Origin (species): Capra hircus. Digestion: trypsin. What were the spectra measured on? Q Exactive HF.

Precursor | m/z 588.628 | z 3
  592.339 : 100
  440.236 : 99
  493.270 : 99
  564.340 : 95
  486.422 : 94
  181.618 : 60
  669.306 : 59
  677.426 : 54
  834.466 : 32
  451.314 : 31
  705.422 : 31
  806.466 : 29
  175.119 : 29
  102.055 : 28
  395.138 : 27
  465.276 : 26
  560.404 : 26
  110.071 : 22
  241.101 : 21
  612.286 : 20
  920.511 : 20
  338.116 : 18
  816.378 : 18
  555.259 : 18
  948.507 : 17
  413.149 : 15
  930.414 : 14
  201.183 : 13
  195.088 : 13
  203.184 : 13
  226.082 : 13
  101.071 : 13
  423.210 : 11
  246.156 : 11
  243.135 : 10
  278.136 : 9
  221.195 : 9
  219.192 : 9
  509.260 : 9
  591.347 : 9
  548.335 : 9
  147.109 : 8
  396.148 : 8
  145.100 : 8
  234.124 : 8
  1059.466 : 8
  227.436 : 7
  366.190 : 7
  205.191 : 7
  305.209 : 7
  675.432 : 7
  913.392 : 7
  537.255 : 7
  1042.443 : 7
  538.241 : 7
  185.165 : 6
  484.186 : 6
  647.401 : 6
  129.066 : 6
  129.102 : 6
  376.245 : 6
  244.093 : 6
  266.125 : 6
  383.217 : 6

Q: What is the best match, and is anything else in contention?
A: (itraq8)-M(cam)VLENFGGDGHAR
Reliability: high

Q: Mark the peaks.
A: 175.119 = y_1, 246.156 = y_2, 383.217 = y_3, 440.236 = y_4, 555.259 = y_5, 278.136 = y_5++, 612.286 = y_6, 669.306 = y_7, 816.378 = y_8, 930.414 = y_9, 1059.466 = y_10, 493.270 = b_1, 592.339 = b_2, 705.422 = b_3, 834.466 = b_4, 948.507 = b_5, 366.190 = y_3-NH3, 423.210 = y_4-NH3, 537.255 = y_5-H2O, 538.241 = y_5-NH3, 913.392 = y_9-NH3, 1042.443 = y_10-NH3, 465.276 = a_1, 564.340 = a_2, 677.426 = a_3, 920.511 = a_5, 195.088 = internal-GH, 226.082 = internal-EN-H2O, 243.135 = internal-LE, 244.093 = internal-EN, 266.125 = internal-GHA, 102.055 = imm E, 110.071 = imm H